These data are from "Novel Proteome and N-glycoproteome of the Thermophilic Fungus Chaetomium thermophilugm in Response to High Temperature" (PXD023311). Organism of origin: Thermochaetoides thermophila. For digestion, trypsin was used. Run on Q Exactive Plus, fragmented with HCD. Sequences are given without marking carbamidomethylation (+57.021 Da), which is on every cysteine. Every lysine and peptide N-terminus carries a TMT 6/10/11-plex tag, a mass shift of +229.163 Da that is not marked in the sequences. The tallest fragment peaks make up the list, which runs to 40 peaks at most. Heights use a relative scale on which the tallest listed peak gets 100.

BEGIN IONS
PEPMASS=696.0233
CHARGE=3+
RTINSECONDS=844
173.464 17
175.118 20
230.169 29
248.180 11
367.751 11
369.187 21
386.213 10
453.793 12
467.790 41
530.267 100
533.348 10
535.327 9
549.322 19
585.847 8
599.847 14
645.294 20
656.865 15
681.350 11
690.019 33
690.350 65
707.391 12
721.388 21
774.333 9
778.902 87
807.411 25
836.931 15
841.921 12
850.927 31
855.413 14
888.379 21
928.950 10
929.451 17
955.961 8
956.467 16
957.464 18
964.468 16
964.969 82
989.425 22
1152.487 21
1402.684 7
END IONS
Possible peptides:
#1 FKAEYTNEDGSPNR, confident, 99%
Molecular formula: C85[13C]8H142N22[15N]2O30
Monoisotopic mass: 2085.0533 Da
Mass error: -2.5 ppm
Bonds covered: 11 of 13
Order not fixed by the main ion series: A3-E4, P12-N13
Annotation: 175.118 = y1, 230.169 = tag ion, 367.751 = b2++, 369.187 = y3-NH3, 386.213 = y3, 467.790 = b4++, 530.267 = y5, 549.322 = b5++, 599.847 = b6++, 645.294 = y6, 656.865 = b7++, 690.019 = precursor-H2O+++, 690.350 = precursor-NH3+++, 721.388 = b8++, 774.333 = y7, 778.902 = b9++, 807.411 = b10++, 841.921 = b11-H2O++, 850.927 = b11++, 855.413 = y13++, 888.379 = y8, 956.467 = b13++, 989.425 = y9, 1152.487 = y10